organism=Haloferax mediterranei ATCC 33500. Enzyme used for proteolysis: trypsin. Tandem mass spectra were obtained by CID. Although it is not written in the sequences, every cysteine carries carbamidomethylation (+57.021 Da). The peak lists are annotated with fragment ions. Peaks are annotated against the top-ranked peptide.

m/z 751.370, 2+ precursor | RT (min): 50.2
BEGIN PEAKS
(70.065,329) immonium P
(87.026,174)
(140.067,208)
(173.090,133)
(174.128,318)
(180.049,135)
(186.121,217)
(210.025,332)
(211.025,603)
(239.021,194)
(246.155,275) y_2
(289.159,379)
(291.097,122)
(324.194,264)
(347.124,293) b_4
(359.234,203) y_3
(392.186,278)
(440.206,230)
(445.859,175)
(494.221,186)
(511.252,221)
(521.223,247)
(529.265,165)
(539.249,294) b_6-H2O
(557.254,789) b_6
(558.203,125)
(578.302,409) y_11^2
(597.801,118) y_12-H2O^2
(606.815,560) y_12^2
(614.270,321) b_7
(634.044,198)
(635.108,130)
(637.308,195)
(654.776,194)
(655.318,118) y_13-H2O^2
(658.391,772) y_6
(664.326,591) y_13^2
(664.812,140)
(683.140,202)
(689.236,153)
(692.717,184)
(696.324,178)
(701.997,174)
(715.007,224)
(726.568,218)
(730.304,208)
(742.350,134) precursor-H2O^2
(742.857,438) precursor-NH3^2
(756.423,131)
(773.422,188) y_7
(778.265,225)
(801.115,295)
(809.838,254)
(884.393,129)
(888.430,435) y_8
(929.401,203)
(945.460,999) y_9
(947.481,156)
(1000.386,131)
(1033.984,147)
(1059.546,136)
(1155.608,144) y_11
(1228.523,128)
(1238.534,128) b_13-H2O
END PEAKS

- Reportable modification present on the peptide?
  The answer is no.

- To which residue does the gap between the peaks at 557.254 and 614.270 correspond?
  They sit 57.016 apart, and that matches glycine (G) (residue mass 57.021).

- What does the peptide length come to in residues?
  Residues: 15.

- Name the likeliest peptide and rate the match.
  SSDGPLGDDPTTLAR
Assignment confidence: 90%

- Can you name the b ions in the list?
  b4, b6 and b7.